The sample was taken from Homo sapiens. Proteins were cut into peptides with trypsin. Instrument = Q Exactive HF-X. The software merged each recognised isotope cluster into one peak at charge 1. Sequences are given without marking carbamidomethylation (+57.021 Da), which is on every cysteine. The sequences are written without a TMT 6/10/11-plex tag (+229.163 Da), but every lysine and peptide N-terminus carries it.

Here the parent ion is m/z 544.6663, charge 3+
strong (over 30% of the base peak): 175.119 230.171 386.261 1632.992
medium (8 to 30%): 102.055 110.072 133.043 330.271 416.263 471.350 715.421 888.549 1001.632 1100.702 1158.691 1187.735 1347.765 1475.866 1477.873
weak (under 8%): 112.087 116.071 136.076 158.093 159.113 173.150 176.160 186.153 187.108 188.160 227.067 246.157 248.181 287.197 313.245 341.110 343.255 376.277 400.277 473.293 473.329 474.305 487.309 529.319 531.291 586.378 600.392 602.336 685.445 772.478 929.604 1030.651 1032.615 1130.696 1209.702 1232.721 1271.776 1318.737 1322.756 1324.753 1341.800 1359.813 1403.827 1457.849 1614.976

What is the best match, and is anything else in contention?
GIGNKTEISVR (confidence 0.99)

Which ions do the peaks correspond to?
| m/z | ion |
|---|---|
| 102.055 | imm E |
| 112.087 | imm R-NH3 |
| 158.093 | y1-NH3 |
| 175.119 | y1 |
| 230.171 | intact tag |
| 400.277 | b2 |
| 474.305 | y4 |
| 1130.696 | a7 |
| 1158.691 | b7 |
| 1232.721 | y9 |
| 1271.776 | b8 |

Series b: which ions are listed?
b2, b7 and b8.

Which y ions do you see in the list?
y1, y4 and y9.

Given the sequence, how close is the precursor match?
By calculation the m/z is 544.6663, which means an error of -0.1 ppm.